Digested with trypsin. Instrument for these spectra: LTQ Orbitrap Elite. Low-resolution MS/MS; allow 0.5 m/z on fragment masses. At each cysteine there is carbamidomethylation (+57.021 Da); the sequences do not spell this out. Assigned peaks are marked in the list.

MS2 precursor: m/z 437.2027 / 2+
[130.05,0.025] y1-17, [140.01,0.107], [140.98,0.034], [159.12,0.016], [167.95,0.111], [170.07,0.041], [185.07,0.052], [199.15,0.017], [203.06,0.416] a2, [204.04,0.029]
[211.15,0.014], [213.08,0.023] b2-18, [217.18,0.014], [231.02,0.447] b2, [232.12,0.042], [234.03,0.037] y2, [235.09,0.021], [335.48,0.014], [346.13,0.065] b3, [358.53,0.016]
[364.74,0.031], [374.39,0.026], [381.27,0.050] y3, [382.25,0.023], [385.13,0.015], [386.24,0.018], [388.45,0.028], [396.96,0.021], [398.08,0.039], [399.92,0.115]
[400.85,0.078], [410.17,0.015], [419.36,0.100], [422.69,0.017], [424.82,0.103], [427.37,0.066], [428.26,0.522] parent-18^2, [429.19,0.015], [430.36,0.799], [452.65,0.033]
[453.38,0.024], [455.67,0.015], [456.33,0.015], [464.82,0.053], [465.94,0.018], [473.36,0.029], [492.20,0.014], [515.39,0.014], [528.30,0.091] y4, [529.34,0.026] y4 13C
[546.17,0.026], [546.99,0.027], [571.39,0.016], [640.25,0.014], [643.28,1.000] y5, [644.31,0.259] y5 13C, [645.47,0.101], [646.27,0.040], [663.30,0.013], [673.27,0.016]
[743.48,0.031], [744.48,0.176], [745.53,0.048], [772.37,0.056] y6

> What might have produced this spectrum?
* TEDFFSK (strong, 95%)

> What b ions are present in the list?
b2 and b3.

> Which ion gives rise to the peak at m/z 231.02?
m/z 231.02 is b2: the first 2 residues (TE), charge 1+.